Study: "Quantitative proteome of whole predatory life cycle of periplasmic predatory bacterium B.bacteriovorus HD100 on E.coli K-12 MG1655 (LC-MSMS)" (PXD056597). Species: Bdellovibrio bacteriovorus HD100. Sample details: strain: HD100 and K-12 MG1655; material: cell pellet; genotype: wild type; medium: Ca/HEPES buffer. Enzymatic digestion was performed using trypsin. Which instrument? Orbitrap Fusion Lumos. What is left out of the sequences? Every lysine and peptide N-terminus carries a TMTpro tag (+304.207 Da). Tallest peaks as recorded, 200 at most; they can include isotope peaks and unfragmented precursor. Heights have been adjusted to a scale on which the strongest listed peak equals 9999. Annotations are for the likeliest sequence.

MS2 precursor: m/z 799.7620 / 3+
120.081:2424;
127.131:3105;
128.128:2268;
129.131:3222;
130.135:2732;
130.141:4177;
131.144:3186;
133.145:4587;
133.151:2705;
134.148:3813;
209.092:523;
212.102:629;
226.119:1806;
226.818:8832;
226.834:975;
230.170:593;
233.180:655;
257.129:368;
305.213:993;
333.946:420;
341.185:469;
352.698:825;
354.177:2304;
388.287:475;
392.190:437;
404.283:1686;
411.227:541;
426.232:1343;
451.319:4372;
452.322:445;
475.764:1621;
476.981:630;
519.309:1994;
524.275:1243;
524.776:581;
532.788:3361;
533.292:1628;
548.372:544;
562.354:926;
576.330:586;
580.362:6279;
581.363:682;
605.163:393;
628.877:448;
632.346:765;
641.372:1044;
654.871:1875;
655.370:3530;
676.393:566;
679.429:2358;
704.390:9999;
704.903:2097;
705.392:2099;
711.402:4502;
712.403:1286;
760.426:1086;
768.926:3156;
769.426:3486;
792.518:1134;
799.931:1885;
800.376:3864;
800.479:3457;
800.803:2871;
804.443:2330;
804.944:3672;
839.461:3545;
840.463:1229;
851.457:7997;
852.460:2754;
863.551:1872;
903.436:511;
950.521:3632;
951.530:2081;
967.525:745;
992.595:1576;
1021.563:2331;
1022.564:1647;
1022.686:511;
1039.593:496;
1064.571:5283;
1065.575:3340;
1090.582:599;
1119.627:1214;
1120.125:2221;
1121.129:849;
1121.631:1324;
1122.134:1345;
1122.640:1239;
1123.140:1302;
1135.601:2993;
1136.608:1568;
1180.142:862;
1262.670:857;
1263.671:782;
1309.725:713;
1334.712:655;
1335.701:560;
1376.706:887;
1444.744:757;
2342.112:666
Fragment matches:
451.319 → y1+ +K
580.362 → y2+ +E
711.402 → y3+ +M
839.461 → y4+ +Q
967.525 → y5+ +Q
1064.571 → y6+ +P
532.788 → y6++
1262.670 → y8+ +PT
1376.706 → y9+ +N
404.283 → b1+ +V
519.309 → b2+ +D
576.330 → b3+ +G
704.390 → b4+ +Q
851.457 → b5+ +F
950.521 → b6+ +V
1021.563 → b7+ +A
1135.601 → b8+ +N
562.354 → y2-H2O+
411.227 → y4-H2O++
524.275 → y6-NH3++
676.393 → a4+
212.102 → int(NP)
226.119 → int(PQ)
354.177 → int(PQQ)
120.081 → immonium F
305.213 → intact tag
127.131 → reporter
128.128 → reporter
129.131 → reporter
130.135 → reporter
130.141 → reporter
131.144 → reporter
133.145 → reporter
133.151 → reporter
134.148 → reporter
452.322 → y1+ isotope
524.776 → y6-NH3++ isotope
533.292 → y6++ isotope
581.363 → y2+ isotope
705.392 → b4+ isotope
712.403 → y3+ isotope
840.463 → y4+ isotope
852.460 → b5+ isotope
951.530 → b6+ isotope
1022.564 → b7+ isotope
1065.575 → y6+ isotope
1136.608 → b8+ isotope
1263.671 → y8+ isotope
First choice: VDGQFVANPTPQQMEK - 99%
PTMs: only the fixed ones
Elemental formula: C93[13C]14H171N23[15N]4O32S
Monoisotopic mass: 2396.2655 Da
Explained intensity: 61%
Protein: Polyribonucleotide nucleotidyltransferase (pnp, Q6MMS2)
Neutral mass: 2396.264 Da